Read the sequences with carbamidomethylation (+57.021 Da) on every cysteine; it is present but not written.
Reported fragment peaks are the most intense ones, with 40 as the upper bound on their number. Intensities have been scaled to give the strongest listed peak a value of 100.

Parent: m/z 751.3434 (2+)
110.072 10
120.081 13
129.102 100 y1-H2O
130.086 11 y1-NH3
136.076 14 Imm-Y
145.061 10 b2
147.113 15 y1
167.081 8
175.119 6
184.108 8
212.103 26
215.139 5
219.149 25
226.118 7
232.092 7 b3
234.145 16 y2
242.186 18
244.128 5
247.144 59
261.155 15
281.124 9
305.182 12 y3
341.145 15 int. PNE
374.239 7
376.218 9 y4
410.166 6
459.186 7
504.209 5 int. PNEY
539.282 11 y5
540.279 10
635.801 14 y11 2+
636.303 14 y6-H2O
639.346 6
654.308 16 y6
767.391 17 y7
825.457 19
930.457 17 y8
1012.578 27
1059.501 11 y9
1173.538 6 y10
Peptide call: SGSPNEYIDYAASK
Conf.: 0.99
PTMs: none | Formula: C65H96N16O25 | Calculated mass: 1500.6733 Da | Matched intensity: 52% | Bond coverage: 12 of 13 | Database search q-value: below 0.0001 | Observed mass: 1500.672 Da | Order not fixed by the main ion series: S1-G2

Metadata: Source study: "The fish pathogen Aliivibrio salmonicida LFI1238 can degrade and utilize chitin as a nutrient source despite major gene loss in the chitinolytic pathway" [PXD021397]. Material from Aliivibrio salmonicida LFI1238 was analysed. Experimental condition: strain: LFI1238; medium: minimal medium with 1% beta-chitin as sole carbon source; time: mid-exponential phase. Enzyme: trypsin. Tandem mass spectra were obtained on Q Exactive by means of HCD fragmentation.